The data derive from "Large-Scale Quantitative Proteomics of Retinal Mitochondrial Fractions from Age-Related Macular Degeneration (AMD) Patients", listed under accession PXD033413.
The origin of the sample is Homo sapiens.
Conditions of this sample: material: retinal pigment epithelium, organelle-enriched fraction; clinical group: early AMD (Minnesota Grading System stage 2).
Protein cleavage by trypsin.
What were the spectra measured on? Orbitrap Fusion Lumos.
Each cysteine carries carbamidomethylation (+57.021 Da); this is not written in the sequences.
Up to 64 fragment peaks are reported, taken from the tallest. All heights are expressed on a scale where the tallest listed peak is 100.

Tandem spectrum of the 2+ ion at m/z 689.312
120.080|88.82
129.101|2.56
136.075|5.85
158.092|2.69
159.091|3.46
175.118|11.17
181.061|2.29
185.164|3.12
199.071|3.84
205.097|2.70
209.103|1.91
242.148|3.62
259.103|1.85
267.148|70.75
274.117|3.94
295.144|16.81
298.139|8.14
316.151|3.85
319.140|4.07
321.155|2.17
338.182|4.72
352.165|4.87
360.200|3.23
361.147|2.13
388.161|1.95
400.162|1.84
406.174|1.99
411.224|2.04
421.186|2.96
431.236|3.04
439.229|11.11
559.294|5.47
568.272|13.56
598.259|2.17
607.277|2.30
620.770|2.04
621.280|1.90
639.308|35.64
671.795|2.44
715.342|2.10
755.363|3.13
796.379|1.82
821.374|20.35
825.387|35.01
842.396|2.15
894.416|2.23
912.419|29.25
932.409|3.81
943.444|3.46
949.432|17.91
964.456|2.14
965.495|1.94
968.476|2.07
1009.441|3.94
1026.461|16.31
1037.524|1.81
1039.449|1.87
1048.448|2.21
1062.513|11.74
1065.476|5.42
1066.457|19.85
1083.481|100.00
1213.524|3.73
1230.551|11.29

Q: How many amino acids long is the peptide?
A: 11 residues.

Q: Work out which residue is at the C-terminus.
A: Arginine, i.e. R.

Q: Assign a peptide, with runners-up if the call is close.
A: FFGNSWAETYR
Confidence: 0.99

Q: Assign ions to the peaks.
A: 1083.48 [y(9)+] | 120.08 [immonium F] | 267.15 [a(2)+] | 639.31 [y(5)+] | 825.39 [y(6)+] | 912.42 [y(7)+] | 1066.46 [y(9)-NH3+] | 295.14 [b(2)+] | 1026.46 [y(8)+] | 568.27 [y(4)+] | 1230.55 [y(10)+] | 175.12 [y(1)+] | 439.23 [y(3)+] | 136.08 [immonium Y] | 1065.48 [y(9)-H2O+] | 352.17 [b(3)+] | 338.18 [y(2)+] | 319.14 [int FGN] | 1009.44 [y(8)-NH3+] | 274.12 [int SW] | 1213.52 [y(10)-NH3+] | 159.09 [immonium W] | 205.10 [int FG] | 158.09 [y(1)-NH3+] | 894.42 [y(7)-H2O+] | 321.16 [y(2)-NH3+] | 406.17 [int FGNS] | 388.16 [int NSW] | 259.10 [int GNS]

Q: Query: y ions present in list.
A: y1, y2, y3, y4, y5, y6, y7, y8, y9 and y10.

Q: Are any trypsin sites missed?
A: None.

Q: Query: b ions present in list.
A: b2 and b3.

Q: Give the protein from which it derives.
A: Aflatoxin B1 aldehyde reductase member 2 (AKR7A2, O43488), residues 251 to 261.